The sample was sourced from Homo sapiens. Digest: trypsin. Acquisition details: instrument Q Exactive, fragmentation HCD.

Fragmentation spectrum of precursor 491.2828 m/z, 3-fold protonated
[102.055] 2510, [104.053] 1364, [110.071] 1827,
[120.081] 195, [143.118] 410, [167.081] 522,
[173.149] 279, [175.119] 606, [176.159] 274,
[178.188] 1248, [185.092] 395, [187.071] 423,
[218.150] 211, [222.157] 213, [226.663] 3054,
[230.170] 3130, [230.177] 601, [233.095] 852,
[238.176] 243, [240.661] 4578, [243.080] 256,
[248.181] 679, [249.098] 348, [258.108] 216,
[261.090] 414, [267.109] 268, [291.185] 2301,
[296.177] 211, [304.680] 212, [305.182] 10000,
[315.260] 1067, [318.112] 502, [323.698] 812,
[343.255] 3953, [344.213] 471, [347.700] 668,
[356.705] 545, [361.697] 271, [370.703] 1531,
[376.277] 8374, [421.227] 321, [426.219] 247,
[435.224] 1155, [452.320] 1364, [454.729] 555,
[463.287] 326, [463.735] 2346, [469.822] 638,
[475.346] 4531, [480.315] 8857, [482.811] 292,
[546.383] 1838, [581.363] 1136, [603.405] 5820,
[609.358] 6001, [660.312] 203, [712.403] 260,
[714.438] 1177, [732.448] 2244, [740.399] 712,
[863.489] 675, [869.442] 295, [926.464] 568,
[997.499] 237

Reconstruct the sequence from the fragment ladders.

The precursor appears at m/z 491.2828 with charge 3+; its neutral mass is 1470.827 Da.

y ions: C-terminus first, starting mass water plus a proton (19.018):
y1 376.277: +357.259 = K(+229.16)
y2 475.346: +99.069 = V
y3 546.383: +71.037 = A
y4 603.405: +57.022 = G
y5 732.448: +129.043 = E
y6 863.489: +131.041 = M
Interval from the last y ion to the full peptide (MH+): 608.34 = an unread stretch

b series, read from the N-terminus, starting from a proton (1.007):
b1 343.255: +342.248 = L/I with the terminal +229.16
b2 480.315: +137.060 = H
b3 609.358: +129.043 = E
b4 740.399: +131.041 = M
b5 869.442: +129.043 = E
b6 926.464: +57.022 = G
b7 997.499: +71.035 = A
Difference between MH+ less water and the last b ion: 456.32 = maybe K(+229.16) + V; order not shown

Matched peptide: [TMT6plex]-LHEMEGAVK[TMT6plex]. Calculated mass: 1470.827 Da. The ladders do not distinguish L from I.

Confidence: near certain
Peak labels:
305.182  b3(2+)
480.315  b2
376.277  y1
609.358  b3
603.405  y4
240.661  b2(2+)
475.346  y2
343.255  b1
230.170  whole tag
102.055  immonium E
463.735  b6(2+)
732.448  y5
546.383  y3
110.071  immonium H
370.703  b4(2+)
104.053  immonium M
452.320  a2
714.438  y5-H2O
435.224  b5(2+)
581.363  a3
315.260  a1
233.095  int. EM-CO
740.399  b4
863.489  y6
926.464  b6
454.729  b6-H2O(2+)
318.112  int. MEG
187.071  int. EG
261.090  int. EM
249.098  int. HE-H2O
869.442  b5
361.697  b4-H2O(2+)
267.109  int. HE
712.403  a4
243.080  int. EM-H2O
426.219  b5-H2O(2+)
238.176  y2(2+)
997.499  b7
258.108  int. EGA
296.177  b3-H2O(2+)